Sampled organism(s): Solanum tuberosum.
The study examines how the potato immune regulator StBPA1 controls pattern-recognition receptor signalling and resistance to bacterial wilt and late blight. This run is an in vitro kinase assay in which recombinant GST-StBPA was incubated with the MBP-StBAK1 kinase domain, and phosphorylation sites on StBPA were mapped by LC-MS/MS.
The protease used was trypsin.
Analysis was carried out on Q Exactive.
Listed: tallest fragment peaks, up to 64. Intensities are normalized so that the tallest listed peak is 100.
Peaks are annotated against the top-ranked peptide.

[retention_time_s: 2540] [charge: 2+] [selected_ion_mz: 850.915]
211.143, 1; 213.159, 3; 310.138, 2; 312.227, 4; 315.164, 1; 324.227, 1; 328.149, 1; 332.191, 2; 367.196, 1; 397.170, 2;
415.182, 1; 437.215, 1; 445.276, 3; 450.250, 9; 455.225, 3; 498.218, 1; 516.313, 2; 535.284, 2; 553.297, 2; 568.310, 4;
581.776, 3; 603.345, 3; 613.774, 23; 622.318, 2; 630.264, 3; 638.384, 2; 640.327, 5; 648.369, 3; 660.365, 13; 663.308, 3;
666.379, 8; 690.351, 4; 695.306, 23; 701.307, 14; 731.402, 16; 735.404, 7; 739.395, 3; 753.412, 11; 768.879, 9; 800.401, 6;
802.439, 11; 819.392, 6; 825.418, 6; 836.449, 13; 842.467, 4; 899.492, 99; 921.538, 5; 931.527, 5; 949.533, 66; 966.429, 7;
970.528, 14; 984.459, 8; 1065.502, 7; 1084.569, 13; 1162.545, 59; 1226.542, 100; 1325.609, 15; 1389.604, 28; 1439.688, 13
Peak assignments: 213.16 b2; 312.23 b3; 315.16 int(GSVA); 581.78 y11-CH4SO++; 613.77 y11++; 663.31 y12-CH4SO++; 690.35 y7; 695.31 y12++; 735.40 b6; 819.39 y8; 966.43 y9; 1162.55 y11-CH4SO; 1226.54 y11; 1325.61 y12-CH4SO; 1389.60 y12; 1439.69 b13
Proposed peptide: VLVYPYM(ox)ENGSVASR - 90%
Modified residues: oxidation on M7; Monoisotopic mass: 1699.8240 Da; Matched intensity: 44%; Bonds covered: 7 of 14